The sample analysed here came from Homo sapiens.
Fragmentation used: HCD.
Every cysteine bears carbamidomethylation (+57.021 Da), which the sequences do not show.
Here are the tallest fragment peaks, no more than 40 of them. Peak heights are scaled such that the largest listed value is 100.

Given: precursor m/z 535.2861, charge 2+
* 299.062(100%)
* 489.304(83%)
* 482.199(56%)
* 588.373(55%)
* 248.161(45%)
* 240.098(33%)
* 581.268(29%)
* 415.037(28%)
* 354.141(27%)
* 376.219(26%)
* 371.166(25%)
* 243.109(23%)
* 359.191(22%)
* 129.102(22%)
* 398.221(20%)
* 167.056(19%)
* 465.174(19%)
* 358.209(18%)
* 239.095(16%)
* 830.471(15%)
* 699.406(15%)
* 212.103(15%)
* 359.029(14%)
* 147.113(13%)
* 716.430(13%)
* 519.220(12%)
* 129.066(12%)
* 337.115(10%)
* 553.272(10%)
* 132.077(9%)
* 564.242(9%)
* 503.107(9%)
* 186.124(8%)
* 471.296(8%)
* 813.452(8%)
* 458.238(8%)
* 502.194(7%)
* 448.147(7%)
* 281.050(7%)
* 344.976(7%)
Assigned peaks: y1 +K = 147.113, y2 +T = 248.161, y3 +Q = 376.219, y4 +L = 489.304, y5 +V = 588.373, y6 +Q = 716.430, y7 +N = 830.471, b2 +[-17.0265]-QQ = 240.098, b3 +N = 354.141, b4 +Q = 482.199, b5 +V = 581.268, y1-H2O = 129.102, y3-H2O = 358.209, y3-NH3 = 359.191, y4-H2O = 471.296, y6-NH3 = 699.406, y7-NH3 = 813.452, b3-NH3 = 337.115, b4-NH3 = 465.174, b5-NH3 = 564.242, a2 = 212.103, a5 = 553.272, int(QN) = 243.109, int(QNQ) = 371.166
Candidate sequences:
1. [-17.0265]-QQNQVLQTK (secure)
Formula: C45H76N14O16
Theoretical neutral mass: 1068.5564 Da
Precursor mass error: +1.2 ppm
Explained intensity: 68%
Bond coverage: 7 of 8
Neutral mass: 1068.558 Da
Residues the ladder does not order: Q1-Q2